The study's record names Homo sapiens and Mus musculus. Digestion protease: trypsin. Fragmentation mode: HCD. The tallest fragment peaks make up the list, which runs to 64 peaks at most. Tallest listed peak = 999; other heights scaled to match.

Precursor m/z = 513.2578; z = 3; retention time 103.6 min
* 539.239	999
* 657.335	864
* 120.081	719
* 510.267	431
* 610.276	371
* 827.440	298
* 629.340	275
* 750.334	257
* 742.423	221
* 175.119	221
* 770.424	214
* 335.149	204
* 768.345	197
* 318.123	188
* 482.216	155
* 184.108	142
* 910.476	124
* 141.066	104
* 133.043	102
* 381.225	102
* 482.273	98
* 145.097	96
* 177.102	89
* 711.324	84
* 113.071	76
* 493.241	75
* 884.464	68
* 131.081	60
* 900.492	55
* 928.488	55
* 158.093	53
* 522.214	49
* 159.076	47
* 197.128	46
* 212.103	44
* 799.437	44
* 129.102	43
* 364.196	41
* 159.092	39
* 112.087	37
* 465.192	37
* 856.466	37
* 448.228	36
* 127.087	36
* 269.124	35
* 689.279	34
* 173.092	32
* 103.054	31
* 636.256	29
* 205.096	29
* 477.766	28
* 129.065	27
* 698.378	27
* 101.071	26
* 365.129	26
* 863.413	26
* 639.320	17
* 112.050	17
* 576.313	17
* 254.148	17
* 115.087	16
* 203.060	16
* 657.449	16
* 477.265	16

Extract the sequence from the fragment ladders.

The precursor at m/z 513.2578 with charge 3+ has a neutral mass of 1536.752 Da.

With water plus a proton (19.018) as the starting point, the y ladder from the C-terminus reads:
y1 175.119: +156.101 = R
y2 335.149: +160.030 = C(+57.02)
y3 482.216: +147.067 = F
y4 539.239: +57.023 = G
y5 610.276: +71.037 = A
y6 711.324: +101.048 = T
y7 768.345: +57.021 = G
From the last y ion to the whole peptide (MH+): 769.41 = an unassigned stretch

In the b series, reading runs from the N-terminus and begins at a proton (1.007):
b 381.225: +380.218 = an unassigned stretch
b 510.267: +129.042 = E
b 657.335: +147.068 = F
b 770.424: +113.089 = L/I
b 827.440: +57.016 = G
b 928.488: +101.048 = T

Together the steps give (380.218 Da)EFLGTAGFC(cam)R, with each open stretch written as its mass. Mass does not tell L from I, so L stands for either.

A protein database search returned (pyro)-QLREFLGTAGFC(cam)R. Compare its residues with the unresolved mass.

- (pyro)-QLR: calculated 380.217, observed 380.218
Calculated mass 1536.751 Da; observed 1536.752 Da.

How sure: near certain
Interpreted peaks:
- 539.239: y4
- 657.335: b5
- 120.081: imm(F)
- 510.267: b4
- 610.276: y5
- 827.440: b7
- 629.340: a5
- 750.334: y7-H2O
- 742.423: a6
- 175.119: y1
- 770.424: b6
- 335.149: y2
- 768.345: y7
- 318.123: y2-NH3
- 482.216: y3
- 910.476: b8-H2O
- 141.066: internal GT-H2O
- 133.043: imm(C(cam))
- 381.225: b3
- 482.273: a4
- 145.097: internal TA-CO
- 177.102: internal GF-CO
- 711.324: y6
- 493.241: b4-NH3
- 131.081: internal GT-CO
- 900.492: a8
- 928.488: b8
- 158.093: y1-NH3
- 522.214: y4-NH3
- 159.076: internal GT
- 197.128: a2
- 364.196: b3-NH3
- 112.087: imm(R-NH3)
- 465.192: y3-NH3
- 173.092: internal TA
- 205.096: internal GF
- 129.065: internal AG
- 101.071: imm(Q)
- 365.129: internal GFC(cam)
- 863.413: y8-H2O
- 639.320: b5-H2O